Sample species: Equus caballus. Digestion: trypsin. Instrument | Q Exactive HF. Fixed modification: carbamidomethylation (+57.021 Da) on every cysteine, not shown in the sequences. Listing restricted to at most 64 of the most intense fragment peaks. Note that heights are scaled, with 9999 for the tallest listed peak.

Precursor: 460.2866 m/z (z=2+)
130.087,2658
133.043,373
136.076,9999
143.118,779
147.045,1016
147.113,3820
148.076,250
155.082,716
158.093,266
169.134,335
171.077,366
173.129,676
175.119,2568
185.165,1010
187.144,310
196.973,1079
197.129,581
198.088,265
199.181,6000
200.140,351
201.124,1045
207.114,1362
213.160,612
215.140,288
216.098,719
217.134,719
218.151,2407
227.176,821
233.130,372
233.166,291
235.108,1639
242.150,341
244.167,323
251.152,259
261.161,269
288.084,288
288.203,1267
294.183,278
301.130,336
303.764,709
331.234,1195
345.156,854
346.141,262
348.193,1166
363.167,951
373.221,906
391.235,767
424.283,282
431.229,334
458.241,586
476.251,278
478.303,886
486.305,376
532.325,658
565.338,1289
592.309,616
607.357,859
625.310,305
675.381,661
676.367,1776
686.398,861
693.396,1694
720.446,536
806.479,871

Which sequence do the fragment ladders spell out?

The precursor sits at m/z 460.2866 with charge 2+, so the neutral mass is 918.559 Da.

y ladder, read from the C-terminal end, beginning with water plus a proton (19.018):
y1 147.113: +128.095 = K
y2 218.151: +71.038 = A
y3 331.234: +113.083 = L/I
y4 478.303: +147.069 = F
y5 565.338: +87.035 = S
y6 693.396: +128.058 = Q
y7 806.479: +113.083 = L/I
Step from the last y ion to MH+: 113.09 = L/I

It matches LLQSFLAK, which is 918.554 Da by calculation. The ladders do not distinguish L from I.

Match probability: 99%
Assignments: {"130.087": "y1-NH3", "147.113": "y1", "199.181": "a2", "200.140": "y2-H2O", "201.124": "y2-NH3", "218.151": "y2", "227.176": "b2", "331.234": "y3", "345.156": "internal QSF-H2O", "348.193": "internal SFL", "363.167": "internal QSF", "476.251": "internal LQSF", "478.303": "y4", "565.338": "y5", "675.381": "y6-H2O", "676.367": "y6-NH3", "693.396": "y6", "806.479": "y7"}